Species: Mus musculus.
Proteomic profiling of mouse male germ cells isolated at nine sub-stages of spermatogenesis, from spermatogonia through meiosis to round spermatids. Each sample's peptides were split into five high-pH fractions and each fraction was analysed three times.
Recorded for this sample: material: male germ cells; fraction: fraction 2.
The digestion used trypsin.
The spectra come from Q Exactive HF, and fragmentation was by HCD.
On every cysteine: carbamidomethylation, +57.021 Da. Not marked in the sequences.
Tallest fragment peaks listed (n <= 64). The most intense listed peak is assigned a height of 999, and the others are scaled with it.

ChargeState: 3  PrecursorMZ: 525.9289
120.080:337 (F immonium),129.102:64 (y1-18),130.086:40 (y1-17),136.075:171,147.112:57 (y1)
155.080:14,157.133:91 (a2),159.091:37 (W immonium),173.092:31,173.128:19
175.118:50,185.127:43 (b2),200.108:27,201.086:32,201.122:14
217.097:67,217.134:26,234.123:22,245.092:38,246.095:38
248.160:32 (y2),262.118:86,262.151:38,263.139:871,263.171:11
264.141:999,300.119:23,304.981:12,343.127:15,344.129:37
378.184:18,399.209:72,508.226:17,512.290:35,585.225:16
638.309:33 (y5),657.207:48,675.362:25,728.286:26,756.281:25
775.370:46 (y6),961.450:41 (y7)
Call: LAETSLWHNEFTK (prob. 99%)
Elemental formula: C72H106N18O22; Backbone bonds with an ion: 6 of 12; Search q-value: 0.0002; Protein: GRIP and coiled-coil domain-containing protein 2 (Gcc2, Q8CHG3); Position in protein: 1542-1554; Organism: Mus musculus; Precursor neutral mass: 1574.765 Da